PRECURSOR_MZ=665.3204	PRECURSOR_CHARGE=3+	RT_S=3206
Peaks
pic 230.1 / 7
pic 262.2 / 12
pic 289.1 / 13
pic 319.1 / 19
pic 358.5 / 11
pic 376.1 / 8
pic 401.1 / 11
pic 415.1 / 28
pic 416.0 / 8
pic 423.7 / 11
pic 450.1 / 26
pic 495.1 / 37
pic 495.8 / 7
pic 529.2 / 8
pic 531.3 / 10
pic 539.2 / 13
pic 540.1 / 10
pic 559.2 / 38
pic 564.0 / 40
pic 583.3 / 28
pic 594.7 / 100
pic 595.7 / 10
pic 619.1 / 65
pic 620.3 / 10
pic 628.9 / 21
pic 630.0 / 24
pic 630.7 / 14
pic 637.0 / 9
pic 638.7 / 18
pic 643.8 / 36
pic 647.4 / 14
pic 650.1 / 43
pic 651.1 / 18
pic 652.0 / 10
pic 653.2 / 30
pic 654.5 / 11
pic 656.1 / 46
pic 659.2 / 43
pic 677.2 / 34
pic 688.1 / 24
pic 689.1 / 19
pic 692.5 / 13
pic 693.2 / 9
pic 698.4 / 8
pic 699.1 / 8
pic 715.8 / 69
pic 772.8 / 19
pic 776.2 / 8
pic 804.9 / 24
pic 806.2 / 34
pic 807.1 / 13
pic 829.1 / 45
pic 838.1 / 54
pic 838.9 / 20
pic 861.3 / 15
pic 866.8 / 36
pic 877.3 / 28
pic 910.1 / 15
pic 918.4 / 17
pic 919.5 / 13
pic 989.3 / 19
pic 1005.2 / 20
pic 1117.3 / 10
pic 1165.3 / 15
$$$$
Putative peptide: (+229.16)-ASAC(+57.02)PLC(+57.02)QAELNMGSR
Assignment confidence: confident
Mods: a TMT 6/10/11-plex tag on the N-terminus, carbamidomethylation on C4 and carbamidomethylation on C7; Theoretical neutral mass: 1992.9382 Da; Cleavages seen: 11 of 15; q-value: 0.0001; Source protein: Protein bassoon (Bsn, O88737); Location: 461-476; Order not shown by the fragments: A1-A3, P5-L6, S15-R16
Assigned peaks: 230.1 is b3^2, 450.1 is y4, 559.2 is b8^2, 564.0 is y5, 583.3 is y10^2, 594.7 is b9^2, 619.1 is b4, 630.7 is y11-18^2, 650.1 is b10-18^2, 677.2 is y6, 688.1 is y12^2, 715.8 is b11^2, 772.8 is b12^2, 806.2 is y7, 807.1 is y7 isotope, 829.1 is b6 or b13-18^2, 838.1 is b13^2, 866.8 is b14^2, 877.3 is y8, 989.3 is b7, 1005.2 is y9, 1117.3 is b8, 1165.3 is y10

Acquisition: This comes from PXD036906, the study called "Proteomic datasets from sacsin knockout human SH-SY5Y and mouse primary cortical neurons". Biological source: Mus musculus. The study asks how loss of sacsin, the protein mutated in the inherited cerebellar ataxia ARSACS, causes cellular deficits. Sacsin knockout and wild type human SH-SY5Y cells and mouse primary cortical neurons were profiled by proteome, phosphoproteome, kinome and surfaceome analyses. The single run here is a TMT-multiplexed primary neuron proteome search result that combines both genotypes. Digestion protease: trypsin. Dissociation method: CID. Fragment tolerance: 0.5 m/z.